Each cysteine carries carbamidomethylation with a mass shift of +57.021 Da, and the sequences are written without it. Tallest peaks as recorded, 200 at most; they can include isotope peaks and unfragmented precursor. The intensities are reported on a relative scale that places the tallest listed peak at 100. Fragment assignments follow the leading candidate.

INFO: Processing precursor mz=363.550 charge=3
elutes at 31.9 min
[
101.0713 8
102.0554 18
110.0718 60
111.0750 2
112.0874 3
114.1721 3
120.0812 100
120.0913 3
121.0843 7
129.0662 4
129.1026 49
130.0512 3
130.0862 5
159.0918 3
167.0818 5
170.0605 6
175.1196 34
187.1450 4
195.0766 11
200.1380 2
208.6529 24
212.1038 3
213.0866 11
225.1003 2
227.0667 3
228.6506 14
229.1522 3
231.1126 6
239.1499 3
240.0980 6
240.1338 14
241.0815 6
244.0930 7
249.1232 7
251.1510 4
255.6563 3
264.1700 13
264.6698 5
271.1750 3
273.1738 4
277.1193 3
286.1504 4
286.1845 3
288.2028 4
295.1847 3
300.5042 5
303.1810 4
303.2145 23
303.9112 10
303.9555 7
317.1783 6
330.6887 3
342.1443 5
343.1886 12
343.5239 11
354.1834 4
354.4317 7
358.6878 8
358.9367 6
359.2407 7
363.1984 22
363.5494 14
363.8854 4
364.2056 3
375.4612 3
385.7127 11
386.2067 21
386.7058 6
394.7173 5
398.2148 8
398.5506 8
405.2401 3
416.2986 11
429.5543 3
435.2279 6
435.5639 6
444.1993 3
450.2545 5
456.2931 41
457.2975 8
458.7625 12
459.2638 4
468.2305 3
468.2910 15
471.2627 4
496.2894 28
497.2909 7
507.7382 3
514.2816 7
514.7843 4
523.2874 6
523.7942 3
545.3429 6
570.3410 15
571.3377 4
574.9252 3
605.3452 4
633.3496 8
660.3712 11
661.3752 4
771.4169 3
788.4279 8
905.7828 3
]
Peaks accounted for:
y_1+ 175.12
y_2+ 288.20
y_3+ 359.24
y_4+ 456.29
y_4++ 228.65
b_2+ 286.15
b_4+ 496.29
b_5+ 633.35
b_5++ 317.18
y_2-NH3+ 271.18
b_4-NH3++ 240.13
a_4+ 468.29
prec+++ 363.55
Imm-E 102.06
Imm-H 110.07
Imm-R-NH3 112.09
Imm-H iso1 111.08
y_4++ iso1 229.15
prec+++ iso1 363.89
y_4+ iso1 457.30
b_4+ iso1 497.29
Proposed peptide: REPIHPALR
How sure: 99%
Intensity explained: 31% | Backbone bonds with an ion: 6 of 8 | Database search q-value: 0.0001 | Residues the ladder does not order: R1-E2, P3-I4
Likely co-fragmented peptide: QEFEKQDELKR (4+, m/z 363.19): y_2+ 303.21, y_3+ 416.30, y_4+ 545.34, y_5+ 660.37, y_6+ 788.43

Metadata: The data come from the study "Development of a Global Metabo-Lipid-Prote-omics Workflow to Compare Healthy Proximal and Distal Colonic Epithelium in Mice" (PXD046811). The sample material stems from Mus musculus. Sample details: genotype: wild type; health: healthy. Protein cleavage by trypsin. Instrument: Q Exactive HF-X; fragmentation: HCD.